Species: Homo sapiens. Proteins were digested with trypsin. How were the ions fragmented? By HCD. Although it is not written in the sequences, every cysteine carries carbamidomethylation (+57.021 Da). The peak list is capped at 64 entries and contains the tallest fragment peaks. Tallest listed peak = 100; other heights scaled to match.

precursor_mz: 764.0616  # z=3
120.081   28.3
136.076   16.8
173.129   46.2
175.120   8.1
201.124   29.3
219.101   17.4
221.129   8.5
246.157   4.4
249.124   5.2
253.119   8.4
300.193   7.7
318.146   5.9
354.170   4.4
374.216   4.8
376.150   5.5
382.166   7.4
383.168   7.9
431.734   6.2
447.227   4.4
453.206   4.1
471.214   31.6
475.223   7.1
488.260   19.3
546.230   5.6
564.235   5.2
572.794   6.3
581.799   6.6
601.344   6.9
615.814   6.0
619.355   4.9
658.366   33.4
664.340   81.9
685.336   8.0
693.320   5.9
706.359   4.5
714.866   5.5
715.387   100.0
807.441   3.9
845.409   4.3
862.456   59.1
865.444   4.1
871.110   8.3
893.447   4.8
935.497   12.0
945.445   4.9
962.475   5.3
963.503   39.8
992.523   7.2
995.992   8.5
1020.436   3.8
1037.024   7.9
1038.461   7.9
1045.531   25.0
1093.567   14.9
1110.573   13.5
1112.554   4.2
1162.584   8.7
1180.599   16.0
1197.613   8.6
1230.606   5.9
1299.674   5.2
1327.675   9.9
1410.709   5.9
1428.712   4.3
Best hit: TVVYRTSQGTSFTFGGLNQAR 0.99
PTMs: none | Molecular formula: C100H156N30O32 | Backbone bonds with an ion: 17 of 20 | From protein: Ecto-ADP-ribosyltransferase 3 (ART3, Q13508) | Protein's organism: Homo sapiens
Peak assignments: 120.08 immonium F; 136.08 immonium Y; 173.13 a2; 175.12 y1; 201.12 b2; 221.13 internal FT-CO; 246.16 y2; 249.12 internal FT; 300.19 b3; 374.22 y3; 431.73 y8++; 488.26 y4; 581.80 b11-H2O++; 601.34 y5; 619.36 b5; 658.37 y6; 664.34 b12++; 714.87 b13++; 715.39 y7; 807.44 b7; 862.46 y8; 893.45 b17-NH3++; 935.50 b8; 963.50 y9; 992.52 b9; 995.99 y18++; 1037.02 y19-NH3++; 1045.53 y19++; 1093.57 b10; 1110.57 y10; 1162.58 b11-H2O; 1180.60 b11; 1197.61 y11; 1299.67 a12; 1327.68 b12; 1410.71 b13-H2O; 1428.71 b13